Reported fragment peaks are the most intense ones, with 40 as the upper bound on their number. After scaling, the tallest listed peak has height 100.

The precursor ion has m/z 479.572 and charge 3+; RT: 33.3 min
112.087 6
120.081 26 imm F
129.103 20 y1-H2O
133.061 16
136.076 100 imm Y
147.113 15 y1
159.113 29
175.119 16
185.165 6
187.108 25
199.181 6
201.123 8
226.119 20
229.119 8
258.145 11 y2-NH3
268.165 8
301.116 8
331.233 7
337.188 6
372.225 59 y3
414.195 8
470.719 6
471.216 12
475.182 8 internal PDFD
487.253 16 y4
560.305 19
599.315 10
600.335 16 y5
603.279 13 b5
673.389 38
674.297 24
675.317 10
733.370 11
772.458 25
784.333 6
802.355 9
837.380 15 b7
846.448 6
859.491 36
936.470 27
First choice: KPDFDAYIDPQK, 0.90
PTMs: none
Monoisotopic mass: 1435.6983 Da
Explained intensity: 42%
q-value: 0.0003
Residues the ladder does not order: K1-D5, A6-Y7, P10-Q11
Likely co-fragmented peptide: VSVLNDALK [z=2] - 187.108: b2, 331.233: y3, 560.305: y5, 673.389: y6, 772.458: y7, 859.491: y8

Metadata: Digestion of the proteins employed trypsin. Note that fragmentation was by HCD.